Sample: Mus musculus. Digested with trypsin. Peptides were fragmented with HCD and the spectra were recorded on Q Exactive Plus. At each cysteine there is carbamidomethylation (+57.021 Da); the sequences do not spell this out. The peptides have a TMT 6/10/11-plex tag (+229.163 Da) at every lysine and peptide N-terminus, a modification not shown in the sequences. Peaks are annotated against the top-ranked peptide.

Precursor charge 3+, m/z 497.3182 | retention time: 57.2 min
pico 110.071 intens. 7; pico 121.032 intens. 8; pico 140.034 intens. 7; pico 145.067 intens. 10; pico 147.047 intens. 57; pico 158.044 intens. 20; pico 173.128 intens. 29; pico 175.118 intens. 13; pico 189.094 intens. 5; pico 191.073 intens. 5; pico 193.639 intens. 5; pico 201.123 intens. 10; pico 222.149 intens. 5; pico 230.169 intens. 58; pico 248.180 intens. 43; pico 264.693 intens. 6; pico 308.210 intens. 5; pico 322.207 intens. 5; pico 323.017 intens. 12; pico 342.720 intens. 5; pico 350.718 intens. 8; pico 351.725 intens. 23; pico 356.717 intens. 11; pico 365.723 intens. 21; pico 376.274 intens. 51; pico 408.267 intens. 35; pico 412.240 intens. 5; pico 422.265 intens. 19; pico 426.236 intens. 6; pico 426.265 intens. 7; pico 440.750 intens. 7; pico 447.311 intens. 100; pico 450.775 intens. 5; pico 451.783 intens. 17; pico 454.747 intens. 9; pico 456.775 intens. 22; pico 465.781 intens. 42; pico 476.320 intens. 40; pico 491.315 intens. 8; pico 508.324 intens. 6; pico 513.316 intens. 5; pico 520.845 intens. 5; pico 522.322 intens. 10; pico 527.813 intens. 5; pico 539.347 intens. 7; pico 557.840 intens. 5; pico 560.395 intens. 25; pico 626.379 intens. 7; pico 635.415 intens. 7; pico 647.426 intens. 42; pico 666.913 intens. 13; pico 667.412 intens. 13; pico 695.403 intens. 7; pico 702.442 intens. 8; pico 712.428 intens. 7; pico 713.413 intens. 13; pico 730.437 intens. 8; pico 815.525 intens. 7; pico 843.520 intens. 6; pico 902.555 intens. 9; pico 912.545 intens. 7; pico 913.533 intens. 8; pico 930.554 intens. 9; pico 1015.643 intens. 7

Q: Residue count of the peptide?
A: 10 residues long.

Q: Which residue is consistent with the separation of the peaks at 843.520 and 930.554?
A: Difference 87.034, in line with serine (S) (residue mass 87.032).

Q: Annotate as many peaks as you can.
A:
* 173.128 = LS-CO internal
* 193.639 = b1++
* 201.123 = LS internal
* 222.149 = b2++
* 230.169 = cleaved tag
* 322.207 = b4++
* 356.717 = b5-H2O++
* 365.723 = b5++
* 376.274 = y1
* 422.265 = b6++
* 426.265 = b2-NH3
* 447.311 = y2
* 456.775 = b7-H2O++
* 465.781 = b7++
* 491.315 = parent-H2O+++
* 513.316 = b8-H2O++
* 522.322 = b8++
* 539.347 = b3-NH3
* 557.840 = b9++
* 560.395 = y3
* 626.379 = b4-NH3
* 647.426 = y4
* 702.442 = a5
* 712.428 = b5-H2O
* 713.413 = b5-NH3
* 730.437 = b5
* 815.525 = a6
* 843.520 = b6
* 902.555 = a7
* 912.545 = b7-H2O
* 913.533 = b7-NH3
* 930.554 = b7

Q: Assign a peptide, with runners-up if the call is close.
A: {"RGLSSLSLAK": 0.99}